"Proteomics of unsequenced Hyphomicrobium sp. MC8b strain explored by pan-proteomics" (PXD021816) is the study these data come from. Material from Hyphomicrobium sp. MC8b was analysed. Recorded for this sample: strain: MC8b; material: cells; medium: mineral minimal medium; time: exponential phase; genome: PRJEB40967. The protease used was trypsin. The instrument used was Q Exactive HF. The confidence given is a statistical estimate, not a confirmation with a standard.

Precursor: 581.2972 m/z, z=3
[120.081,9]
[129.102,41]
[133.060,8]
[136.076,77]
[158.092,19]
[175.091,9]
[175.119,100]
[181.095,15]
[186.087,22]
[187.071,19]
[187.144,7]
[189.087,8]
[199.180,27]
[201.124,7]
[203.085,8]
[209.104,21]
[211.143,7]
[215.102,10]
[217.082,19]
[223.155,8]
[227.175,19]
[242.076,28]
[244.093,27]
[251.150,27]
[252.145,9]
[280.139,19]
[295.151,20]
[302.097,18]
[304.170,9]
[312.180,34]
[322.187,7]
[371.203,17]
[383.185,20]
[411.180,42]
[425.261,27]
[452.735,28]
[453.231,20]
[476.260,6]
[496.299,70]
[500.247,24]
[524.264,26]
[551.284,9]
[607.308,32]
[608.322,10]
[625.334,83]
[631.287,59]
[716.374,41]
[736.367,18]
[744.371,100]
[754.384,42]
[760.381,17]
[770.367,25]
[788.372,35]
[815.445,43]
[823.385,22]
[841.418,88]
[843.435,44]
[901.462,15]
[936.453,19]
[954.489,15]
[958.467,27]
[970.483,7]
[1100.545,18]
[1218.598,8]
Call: MAAHITYLSEEALHR
Match confidence: very strong, 99%
Molecular formula: C76H120N22O23S
Calculated monoisotopic mass: 1740.8617 Da
Precursor error: +4.6 ppm
Protein: Homoserine O-acetyltransferase (metXA, A0A1I7NQ76)
Position in protein: 238-252
Precursor neutral mass: 1740.870 Da
Residues the ladder does not order: M1-A2, A3-H4, T6-Y7
Labelled peaks: 175.119 is y1 +R; 312.180 is y2 +H; 425.261 is y3 +L; 496.299 is y4 +A; 625.334 is y5 +E; 754.384 is y6 +E; 841.418 is y7 +S; 954.489 is y8 +L; 1218.598 is y10 +TY; 203.085 is b2 +MA; 411.180 is b4 +AH; 524.264 is b5 +I; 788.372 is b7 +TY; 901.462 is b8 +L; 158.092 is y1-NH3; 295.151 is y2-NH3; 608.322 is y5-NH3; 304.170 is y5-H2O++; 736.367 is y6-H2O; 1100.545 is y9-NH3; 607.308 is b6-H2O; 770.367 is b7-H2O; 970.483 is b9-H2O; 175.091 is a2; 383.185 is a4; 760.381 is a7; 189.087 is int SE-CO; 201.124 is int LS; 209.104 is int AH; 217.082 is int SE; 223.155 is int HI-CO; 251.150 is int HI; 280.139 is int AAH; 322.187 is int AHI; 136.076 is imm Y